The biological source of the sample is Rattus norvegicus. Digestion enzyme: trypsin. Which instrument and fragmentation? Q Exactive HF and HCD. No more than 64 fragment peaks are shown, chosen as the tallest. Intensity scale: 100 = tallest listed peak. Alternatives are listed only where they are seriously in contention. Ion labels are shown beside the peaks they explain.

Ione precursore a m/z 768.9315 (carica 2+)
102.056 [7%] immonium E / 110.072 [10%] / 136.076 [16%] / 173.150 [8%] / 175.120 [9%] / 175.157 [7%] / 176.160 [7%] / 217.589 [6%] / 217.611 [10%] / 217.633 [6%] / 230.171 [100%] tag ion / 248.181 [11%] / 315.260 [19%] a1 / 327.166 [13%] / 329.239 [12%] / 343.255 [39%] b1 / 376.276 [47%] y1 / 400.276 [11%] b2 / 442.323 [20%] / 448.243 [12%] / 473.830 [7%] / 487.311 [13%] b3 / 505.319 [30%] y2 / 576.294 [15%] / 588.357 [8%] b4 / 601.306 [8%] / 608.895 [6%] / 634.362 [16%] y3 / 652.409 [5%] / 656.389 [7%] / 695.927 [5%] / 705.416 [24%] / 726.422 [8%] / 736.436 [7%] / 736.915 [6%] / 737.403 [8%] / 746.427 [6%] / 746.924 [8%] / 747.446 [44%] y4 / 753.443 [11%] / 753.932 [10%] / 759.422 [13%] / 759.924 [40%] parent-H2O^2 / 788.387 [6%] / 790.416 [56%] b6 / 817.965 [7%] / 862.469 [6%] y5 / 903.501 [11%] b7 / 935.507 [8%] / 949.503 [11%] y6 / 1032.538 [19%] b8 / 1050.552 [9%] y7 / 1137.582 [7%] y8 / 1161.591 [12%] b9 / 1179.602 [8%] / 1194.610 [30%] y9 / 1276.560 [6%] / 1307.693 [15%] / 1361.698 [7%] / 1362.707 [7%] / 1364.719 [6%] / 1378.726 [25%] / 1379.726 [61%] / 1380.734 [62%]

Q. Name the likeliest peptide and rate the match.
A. {"[TMT6plex]-LGSTSDIEEK[TMT6plex]": "99%"}

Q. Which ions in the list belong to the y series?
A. y1, y2, y3, y4, y5, y6, y7, y8 and y9.

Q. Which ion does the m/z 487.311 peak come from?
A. That peak, m/z 487.311, is b3: the first 3 residues (LGS), charge 1+.